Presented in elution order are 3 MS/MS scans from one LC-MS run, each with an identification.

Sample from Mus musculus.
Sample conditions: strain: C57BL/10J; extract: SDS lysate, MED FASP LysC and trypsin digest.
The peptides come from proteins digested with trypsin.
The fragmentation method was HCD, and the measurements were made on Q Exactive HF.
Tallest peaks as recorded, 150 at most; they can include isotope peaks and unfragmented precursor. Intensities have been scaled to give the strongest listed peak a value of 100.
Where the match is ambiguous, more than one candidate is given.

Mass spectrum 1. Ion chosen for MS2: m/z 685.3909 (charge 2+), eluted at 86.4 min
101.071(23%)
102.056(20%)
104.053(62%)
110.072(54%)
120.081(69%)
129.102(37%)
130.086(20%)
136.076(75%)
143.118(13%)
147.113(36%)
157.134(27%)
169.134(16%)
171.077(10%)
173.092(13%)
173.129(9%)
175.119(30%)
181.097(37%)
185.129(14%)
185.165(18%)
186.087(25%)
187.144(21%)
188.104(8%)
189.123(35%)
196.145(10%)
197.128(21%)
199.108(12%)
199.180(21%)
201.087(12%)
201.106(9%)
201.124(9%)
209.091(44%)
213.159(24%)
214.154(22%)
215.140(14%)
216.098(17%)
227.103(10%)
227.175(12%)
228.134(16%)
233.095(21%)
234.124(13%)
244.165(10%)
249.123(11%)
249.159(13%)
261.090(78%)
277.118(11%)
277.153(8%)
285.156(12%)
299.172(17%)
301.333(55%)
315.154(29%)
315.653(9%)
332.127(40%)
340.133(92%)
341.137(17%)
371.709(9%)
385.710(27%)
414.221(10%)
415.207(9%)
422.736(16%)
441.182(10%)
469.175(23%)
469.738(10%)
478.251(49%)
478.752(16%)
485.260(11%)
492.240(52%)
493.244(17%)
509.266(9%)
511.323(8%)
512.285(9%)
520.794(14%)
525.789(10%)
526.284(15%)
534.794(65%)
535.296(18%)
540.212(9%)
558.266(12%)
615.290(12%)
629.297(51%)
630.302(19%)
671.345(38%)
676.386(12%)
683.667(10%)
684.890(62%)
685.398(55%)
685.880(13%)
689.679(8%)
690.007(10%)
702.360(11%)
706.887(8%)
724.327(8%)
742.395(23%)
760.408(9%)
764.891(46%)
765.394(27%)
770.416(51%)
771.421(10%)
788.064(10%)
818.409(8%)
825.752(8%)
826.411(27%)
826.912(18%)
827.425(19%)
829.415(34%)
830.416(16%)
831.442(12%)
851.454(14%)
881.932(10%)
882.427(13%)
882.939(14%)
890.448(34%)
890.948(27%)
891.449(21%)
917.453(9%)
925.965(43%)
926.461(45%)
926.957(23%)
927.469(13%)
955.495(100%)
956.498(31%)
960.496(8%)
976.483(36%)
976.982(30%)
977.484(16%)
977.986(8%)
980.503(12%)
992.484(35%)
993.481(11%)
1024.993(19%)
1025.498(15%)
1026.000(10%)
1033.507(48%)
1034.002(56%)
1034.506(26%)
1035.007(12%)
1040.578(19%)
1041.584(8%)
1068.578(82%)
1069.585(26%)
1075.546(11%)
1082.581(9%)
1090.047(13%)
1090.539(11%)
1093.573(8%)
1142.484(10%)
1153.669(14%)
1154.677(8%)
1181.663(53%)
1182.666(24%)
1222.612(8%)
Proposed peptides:
* ERNSALVGQLLVA [0.98]
Fragment matches: Q immonium 101.07; a1 102.06; y2 189.12; internal VGQ 285.16; internal GQL 299.17; b7(2+) 385.71; b8(2+) 414.22; b9-NH3(2+) 469.74; b9(2+) 478.25; b9(2+) iso1 478.75; b10-H2O(2+) 525.79; b10-NH3(2+) 526.28; b10(2+) 534.79; b10(2+) iso1 535.30; b5 558.27; b6 671.35; precursor-H2O(2+) 676.39; b7 770.42; b7 iso1 771.42; b9 955.50; b9 iso1 956.50; a10 1040.58; a10 iso1 1041.58; b10 1068.58; b10 iso1 1069.59; a11 1153.67; a11 iso1 1154.68; b11 1181.66; b11 iso1 1182.67
Likely interfering peptide: EPMEALNTAQGARDFIYSLHSTER [z=4] - y1 175.12; b2 227.10; y4 492.24; y5 629.30; y7 829.42; y8 992.48

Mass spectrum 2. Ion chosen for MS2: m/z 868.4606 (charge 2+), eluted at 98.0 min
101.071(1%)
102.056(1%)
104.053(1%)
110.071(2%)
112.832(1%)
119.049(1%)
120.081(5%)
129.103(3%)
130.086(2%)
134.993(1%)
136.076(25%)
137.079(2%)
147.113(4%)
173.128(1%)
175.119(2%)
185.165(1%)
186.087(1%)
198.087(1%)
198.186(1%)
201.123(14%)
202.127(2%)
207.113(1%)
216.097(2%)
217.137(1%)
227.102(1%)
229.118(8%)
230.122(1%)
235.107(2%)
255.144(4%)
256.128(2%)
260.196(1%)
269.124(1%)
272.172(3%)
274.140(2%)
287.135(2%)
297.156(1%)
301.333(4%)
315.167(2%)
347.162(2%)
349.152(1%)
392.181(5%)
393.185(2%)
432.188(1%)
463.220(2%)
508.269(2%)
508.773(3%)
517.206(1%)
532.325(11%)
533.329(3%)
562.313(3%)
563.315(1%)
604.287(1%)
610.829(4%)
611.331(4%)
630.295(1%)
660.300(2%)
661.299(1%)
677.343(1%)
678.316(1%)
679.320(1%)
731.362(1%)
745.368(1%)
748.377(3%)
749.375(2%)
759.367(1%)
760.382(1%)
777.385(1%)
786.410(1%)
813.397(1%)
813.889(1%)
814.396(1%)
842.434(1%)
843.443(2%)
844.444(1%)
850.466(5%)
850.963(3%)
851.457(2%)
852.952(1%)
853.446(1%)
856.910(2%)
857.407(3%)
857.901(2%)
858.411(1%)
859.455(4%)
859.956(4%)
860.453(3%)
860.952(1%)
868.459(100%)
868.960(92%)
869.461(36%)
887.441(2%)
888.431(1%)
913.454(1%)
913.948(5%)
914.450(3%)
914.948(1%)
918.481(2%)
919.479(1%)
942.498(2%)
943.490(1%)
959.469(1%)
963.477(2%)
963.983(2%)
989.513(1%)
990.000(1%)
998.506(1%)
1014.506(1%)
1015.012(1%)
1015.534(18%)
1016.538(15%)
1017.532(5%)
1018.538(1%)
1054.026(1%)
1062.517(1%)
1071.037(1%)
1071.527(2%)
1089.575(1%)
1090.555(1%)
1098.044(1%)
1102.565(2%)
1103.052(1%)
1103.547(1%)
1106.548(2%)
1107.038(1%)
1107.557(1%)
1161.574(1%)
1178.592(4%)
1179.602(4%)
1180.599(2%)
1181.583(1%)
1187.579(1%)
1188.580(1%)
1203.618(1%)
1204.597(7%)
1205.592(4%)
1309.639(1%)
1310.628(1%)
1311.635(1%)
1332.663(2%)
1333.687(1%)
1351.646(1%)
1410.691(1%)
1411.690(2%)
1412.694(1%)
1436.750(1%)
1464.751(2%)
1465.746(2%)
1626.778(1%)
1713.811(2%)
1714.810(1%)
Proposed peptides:
* SSVLENFVGRDFLPR [0.99]
Fragment matches: E immonium 102.06; F immonium 120.08; y1 175.12; y2-NH3 255.14; b3-H2O 256.13; y2 272.17; b3 274.14; y4 532.33; y4 iso1 533.33; y10(2+) 610.83; y10(2+) iso1 611.33; b7-H2O 759.37; b7 777.39; y7-NH3 843.44; y7-NH3 iso1 844.44; precursor-H2O(2+) 859.46; precursor-H2O(2+) iso1 859.96; precursor-H2O(2+) iso2 860.45; precursor-H2O(2+) iso3 860.95; precursor(2+) 868.46; precursor(2+) iso1 868.96; precursor(2+) iso2 869.46; b10 1089.58; b11-NH3 1187.58; y10-NH3 1203.62; b11 1204.60; b11 iso1 1205.59; y11-NH3 1332.66; a13 1436.75; b13 1464.75; b13 iso1 1465.75
Likely interfering peptide: DLYANTVLSGGTTMYPGIADRMQK [z=3] - y1 147.11; b2 229.12; b3 392.18; b4 463.22; y4 562.31; y5 677.34; y6 748.38; y8 918.48; y9 1015.53; y11 1309.64; y12 1410.69

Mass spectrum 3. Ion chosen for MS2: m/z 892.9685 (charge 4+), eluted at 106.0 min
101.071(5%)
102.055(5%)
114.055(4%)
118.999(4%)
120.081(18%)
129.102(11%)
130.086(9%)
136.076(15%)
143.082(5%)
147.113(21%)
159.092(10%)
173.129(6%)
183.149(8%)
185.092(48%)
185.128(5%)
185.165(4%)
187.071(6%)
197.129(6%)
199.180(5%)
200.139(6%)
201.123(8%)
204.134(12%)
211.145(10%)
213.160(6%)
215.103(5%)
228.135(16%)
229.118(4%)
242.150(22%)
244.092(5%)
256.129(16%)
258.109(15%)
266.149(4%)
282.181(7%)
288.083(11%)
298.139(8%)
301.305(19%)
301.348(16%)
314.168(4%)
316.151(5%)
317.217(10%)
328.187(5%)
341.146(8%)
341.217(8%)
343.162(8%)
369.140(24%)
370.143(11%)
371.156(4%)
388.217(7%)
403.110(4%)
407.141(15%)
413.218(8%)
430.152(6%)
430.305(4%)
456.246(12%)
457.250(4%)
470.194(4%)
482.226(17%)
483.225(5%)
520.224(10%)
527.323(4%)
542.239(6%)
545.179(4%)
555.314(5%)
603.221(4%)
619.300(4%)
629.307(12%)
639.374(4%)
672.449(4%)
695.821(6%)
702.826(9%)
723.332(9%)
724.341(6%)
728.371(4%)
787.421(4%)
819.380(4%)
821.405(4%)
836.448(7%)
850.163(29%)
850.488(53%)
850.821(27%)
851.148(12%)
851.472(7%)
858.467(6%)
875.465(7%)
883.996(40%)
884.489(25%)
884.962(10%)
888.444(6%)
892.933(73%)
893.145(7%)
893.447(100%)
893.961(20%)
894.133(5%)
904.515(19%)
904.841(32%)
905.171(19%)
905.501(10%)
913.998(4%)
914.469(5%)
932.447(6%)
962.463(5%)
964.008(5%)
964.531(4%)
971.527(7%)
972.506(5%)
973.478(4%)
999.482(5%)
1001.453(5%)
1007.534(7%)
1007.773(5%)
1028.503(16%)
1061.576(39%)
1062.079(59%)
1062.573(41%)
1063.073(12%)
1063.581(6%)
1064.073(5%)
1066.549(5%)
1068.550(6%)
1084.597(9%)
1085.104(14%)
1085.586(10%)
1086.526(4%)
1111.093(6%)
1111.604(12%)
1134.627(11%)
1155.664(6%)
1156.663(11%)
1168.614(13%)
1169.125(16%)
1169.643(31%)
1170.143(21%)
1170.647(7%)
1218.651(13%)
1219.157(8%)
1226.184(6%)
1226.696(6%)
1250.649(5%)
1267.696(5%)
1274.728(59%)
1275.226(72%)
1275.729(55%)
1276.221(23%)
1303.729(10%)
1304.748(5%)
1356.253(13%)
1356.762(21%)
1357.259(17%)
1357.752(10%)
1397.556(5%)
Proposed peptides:
* (ac)-AAADGDDSLYPIAVLIDELRNEDVQLRLNSIK [0.90]
Fragment matches: Q immonium 101.07; E immonium 102.06; b1 114.06; y1-H2O 129.10; y1-NH3 130.09; Y immonium 136.08; y1 147.11; b2 185.09; a3 228.14; internal ADG 244.09; b3 256.13; internal AAD 258.11; internal PIA 282.18; internal DGD 288.08; internal DSL-H2O 298.14; internal DSL 316.15; internal VQL 341.22; a4 343.16; b4 371.16; internal DGDD 403.11; internal DVQL 456.25; internal DVQL iso1 457.25; y9-NH3(2+) 527.32; y22(3+) 850.16; y23(3+) 904.52; y15(2+) 914.00; y16(2+) 971.53; y18(2+) 1084.60; y18(2+) iso1 1085.10; y20(2+) 1169.64; y20(2+) iso1 1170.14; y20(2+) iso2 1170.65; y21(2+) 1226.18; y21(2+) iso1 1226.70; y22(2+) 1274.73; y22(2+) iso1 1275.23; y22(2+) iso2 1275.73; y22(2+) iso3 1276.22; y23(2+) 1356.25; y23(2+) iso1 1356.76; y23(2+) iso2 1357.26; y23(2+) iso3 1357.75